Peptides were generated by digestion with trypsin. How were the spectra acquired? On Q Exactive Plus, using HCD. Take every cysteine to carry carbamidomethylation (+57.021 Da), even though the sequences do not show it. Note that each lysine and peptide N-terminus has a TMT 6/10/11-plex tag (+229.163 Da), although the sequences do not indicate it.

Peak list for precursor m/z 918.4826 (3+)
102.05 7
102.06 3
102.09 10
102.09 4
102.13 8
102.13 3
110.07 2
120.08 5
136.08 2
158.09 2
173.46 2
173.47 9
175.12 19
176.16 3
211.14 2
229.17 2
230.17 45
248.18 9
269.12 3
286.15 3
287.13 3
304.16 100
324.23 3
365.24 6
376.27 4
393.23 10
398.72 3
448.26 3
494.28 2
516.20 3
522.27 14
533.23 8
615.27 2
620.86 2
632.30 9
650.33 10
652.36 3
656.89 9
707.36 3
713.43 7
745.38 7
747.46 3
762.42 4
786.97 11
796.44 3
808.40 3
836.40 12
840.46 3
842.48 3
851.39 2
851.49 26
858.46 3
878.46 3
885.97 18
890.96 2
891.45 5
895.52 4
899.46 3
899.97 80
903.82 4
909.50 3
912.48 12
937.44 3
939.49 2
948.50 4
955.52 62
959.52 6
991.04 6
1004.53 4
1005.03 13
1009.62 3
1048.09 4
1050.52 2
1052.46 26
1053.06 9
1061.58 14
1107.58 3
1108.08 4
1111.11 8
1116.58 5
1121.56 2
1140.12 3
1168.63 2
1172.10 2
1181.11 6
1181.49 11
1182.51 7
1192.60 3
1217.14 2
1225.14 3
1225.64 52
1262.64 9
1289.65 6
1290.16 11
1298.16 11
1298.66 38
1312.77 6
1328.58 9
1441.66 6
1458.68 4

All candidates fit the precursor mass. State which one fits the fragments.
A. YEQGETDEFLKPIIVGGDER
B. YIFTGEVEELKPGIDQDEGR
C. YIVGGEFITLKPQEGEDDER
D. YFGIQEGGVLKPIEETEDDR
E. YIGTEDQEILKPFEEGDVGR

Candidate A.

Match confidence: 0.99
Peak assignments: y2 304.16; b11^2 899.97; y9 955.52; b18^2 1225.64; cleaved tag 230.17; y13^2 851.49; b7 1052.46; y1 175.12; b14^2 1061.58; b2 522.27; b13^2 1005.03; p-18^3 912.48; b5 836.40; y12^2 786.97; b19^2 1290.16; b1 393.23; b3 650.33; y10^2 656.89; y6 632.30; b9 1328.58; b14-17^2 1053.06; b15^2 1111.11; y5 533.23; Imm-E 102.05; y7 745.38; y11^2 713.43; y15^2 959.52; b10 1441.66; y10 1312.77; y19^2 1181.11; a1 365.24; y18^2 1116.58; b11-17^2 891.45; Imm-F 120.08; y18-17^2 1108.08; b12^2 948.50; b4 707.36; y5-17 516.20; y8 858.46; y2-17 287.13; b6 937.44; EFLK internal 747.46; y2-18 286.15; a5 808.40; y13-18^2 842.48; y8-18 840.46; PII internal 324.23; y18-18^2 1107.58; a2 494.28; y19-18^2 1172.10; b11-18^2 890.96; Imm-Y 136.08; y6-17 615.27; PI internal 211.14; b18-17^2 1217.14; b12-18^2 939.49; y1-17 158.09